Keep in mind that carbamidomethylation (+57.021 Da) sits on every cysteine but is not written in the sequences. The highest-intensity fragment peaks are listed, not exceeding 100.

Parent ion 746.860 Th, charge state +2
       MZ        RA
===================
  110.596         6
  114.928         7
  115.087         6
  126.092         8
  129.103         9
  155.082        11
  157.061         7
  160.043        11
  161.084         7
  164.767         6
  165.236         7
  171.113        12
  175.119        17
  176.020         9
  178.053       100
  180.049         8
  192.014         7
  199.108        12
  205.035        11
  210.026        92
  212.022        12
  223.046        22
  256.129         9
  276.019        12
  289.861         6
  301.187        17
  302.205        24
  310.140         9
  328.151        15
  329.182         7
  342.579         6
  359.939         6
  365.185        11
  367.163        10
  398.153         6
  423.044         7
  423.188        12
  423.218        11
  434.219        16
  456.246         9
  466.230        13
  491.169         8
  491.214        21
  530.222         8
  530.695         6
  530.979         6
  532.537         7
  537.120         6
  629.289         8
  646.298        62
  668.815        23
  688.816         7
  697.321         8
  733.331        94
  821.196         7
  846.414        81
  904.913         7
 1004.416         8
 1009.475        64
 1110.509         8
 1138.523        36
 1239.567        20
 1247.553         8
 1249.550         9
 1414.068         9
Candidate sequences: {"VGPTEYLSPDMQR": "firm"}
Molecular formula: C64H101N17O22S | Bond coverage: 10 of 12 | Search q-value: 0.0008 | Source protein: Homeobox and leucine zipper protein Homez (HOMEZ, Q8IX15) | Position in protein: 344-356 | Taxon: Homo sapiens | Measured neutral mass: 1491.705 Da
Interpreted peaks: a2 at 129.103; internal-GP at 155.082; internal-PT-CO at 171.113; y1 at 175.119; internal-PT at 199.108; internal-GPT at 256.129; internal-PTE-H2O at 310.140; internal-PTE at 328.151; y3 at 434.219; b5-H2O at 466.230; internal-PTEY at 491.214; b6-H2O at 629.289; y5 at 646.298; y11 2+ at 668.815; y12-NH3 2+ at 688.816; y12 2+ at 697.321; y6 at 733.331; y7 at 846.414; y8 at 1009.475; y9 at 1138.523; y10 at 1239.567

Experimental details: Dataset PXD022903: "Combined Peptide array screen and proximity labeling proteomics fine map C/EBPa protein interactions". The sample material stems from Homo sapiens. Sample details: strain: NB4; material: cells; extract: neutravidin pulldown of biotinylated proteins; method: BioID, label-free DDA, Q Exactive HF-X. Cleavage enzyme: trypsin. The spectra were recorded with HCD fragmentation.